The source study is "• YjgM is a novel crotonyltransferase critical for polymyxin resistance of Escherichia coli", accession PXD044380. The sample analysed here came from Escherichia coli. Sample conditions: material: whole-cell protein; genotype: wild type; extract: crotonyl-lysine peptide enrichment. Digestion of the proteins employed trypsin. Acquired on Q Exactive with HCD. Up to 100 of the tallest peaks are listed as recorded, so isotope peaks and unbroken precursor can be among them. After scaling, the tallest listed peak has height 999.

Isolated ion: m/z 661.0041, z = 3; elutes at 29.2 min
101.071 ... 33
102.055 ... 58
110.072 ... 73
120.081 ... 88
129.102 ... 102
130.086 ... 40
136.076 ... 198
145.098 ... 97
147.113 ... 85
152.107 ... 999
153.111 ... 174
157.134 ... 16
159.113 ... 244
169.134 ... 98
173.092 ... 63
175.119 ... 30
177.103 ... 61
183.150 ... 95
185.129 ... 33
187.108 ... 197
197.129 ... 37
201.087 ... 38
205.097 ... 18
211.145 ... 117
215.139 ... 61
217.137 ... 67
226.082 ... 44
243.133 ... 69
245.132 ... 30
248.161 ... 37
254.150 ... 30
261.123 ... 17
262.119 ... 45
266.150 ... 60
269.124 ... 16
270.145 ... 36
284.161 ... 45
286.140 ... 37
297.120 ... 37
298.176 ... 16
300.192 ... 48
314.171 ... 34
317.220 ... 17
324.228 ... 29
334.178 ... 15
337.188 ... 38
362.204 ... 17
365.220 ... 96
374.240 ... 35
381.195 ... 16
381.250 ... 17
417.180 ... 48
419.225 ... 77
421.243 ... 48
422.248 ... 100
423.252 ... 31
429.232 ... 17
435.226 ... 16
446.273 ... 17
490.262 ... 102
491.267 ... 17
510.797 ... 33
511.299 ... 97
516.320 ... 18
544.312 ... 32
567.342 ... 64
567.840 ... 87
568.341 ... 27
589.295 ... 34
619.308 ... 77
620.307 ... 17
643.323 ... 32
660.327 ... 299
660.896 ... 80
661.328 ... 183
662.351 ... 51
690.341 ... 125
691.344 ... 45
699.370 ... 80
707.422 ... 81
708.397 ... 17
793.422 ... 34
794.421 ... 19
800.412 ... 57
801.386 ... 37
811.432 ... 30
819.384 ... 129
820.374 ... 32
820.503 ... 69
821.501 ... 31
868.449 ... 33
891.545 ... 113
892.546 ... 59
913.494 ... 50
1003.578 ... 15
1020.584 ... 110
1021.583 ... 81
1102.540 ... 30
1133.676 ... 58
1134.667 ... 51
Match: TAPLIGYYSK[+68.0262]EAEAGNTK
P(correct): 90%
Precursor mass error: +3.3 ppm
Intensity explained: 22%
Cleavages seen: 11 of 17
Cleavage: one end was not made by the enzyme
Fragment assignments: y1 147.113 | y2 248.161 | y3 362.204 | y4 419.225 | y5 490.262 | y6 619.308 | y7 690.341 | y8 819.384 | y10 1102.540 | b2 173.092 | b3 270.145 | y1-H2O 129.102 | y1-NH3 130.086 | b4-H2O 365.220 | a2 145.098 | internal PLI 324.228 | internal IGY 334.178 | internal PLIG 381.250 | internal PLIGY 544.312 | imm(E) 102.055 | imm(Y) 136.076 | y5 isotope 491.267 | y6 isotope 620.307 | y7 isotope 691.344